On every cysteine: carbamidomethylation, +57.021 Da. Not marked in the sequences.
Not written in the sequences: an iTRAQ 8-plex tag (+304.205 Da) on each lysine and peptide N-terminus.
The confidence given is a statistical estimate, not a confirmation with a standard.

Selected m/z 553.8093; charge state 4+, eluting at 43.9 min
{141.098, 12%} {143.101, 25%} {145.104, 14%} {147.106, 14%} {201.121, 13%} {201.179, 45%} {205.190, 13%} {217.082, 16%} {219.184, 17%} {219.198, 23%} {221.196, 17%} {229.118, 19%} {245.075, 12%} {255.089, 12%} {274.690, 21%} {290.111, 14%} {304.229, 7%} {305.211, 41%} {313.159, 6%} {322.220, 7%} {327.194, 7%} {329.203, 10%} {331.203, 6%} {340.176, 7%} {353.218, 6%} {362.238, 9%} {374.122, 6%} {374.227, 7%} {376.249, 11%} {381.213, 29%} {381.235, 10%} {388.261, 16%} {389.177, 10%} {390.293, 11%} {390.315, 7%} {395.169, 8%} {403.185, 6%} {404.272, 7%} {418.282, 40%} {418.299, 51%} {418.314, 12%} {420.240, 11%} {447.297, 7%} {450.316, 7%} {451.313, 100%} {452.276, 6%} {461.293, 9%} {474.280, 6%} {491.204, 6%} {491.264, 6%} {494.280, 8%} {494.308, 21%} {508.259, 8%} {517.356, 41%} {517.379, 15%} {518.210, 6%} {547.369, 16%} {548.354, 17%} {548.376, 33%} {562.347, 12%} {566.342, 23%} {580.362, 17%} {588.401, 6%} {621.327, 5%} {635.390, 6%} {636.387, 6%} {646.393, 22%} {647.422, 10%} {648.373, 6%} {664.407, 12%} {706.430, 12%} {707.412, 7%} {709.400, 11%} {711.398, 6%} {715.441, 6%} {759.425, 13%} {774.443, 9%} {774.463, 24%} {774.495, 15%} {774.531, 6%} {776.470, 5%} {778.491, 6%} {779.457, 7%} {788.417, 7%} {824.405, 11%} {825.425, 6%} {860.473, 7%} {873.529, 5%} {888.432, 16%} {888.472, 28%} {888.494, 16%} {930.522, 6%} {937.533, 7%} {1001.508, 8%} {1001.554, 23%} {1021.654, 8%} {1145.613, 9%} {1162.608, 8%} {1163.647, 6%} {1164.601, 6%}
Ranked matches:
1. LVEQVSSDIIDEEK [99%]
Modifications: only the fixed ones; Chemical formula: C82[13C]14H162N22[15N]2O34; Mass error: -0.7 ppm; Bonds covered: 9 of 13
What each peak is: 451.313 y1, 580.362 y2, 709.400 y3, 937.533 y5, 418.299 b1, 517.356 b2, 774.463 b4, 873.529 b5, 1162.608 b8, 562.347 y2-18, 1145.613 b8-17, 305.211 cleaved tag

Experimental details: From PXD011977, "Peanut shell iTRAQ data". organism=Arachis hypogaea. Cleaved with trypsin. For these measurements the instrument was TripleTOF 5600.